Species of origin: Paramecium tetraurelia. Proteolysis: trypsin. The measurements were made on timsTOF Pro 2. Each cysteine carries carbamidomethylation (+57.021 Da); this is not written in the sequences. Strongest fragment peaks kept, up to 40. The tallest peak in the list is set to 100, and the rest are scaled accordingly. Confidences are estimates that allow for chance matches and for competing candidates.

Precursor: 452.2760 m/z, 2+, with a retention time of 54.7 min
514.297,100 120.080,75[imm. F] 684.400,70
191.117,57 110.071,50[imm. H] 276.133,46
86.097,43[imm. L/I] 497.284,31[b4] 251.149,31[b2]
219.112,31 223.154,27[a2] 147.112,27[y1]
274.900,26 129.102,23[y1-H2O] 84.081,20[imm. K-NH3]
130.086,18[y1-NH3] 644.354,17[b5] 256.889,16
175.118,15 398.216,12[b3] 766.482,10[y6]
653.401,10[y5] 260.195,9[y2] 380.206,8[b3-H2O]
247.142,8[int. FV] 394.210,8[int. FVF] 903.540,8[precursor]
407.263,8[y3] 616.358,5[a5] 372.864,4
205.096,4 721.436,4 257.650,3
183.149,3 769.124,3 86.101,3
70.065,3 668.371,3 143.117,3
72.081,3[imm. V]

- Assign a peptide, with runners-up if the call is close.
  HLFVFLK - very high

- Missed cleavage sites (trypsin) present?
  It has none.

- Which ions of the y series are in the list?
  y1, y2, y3, y5 and y6.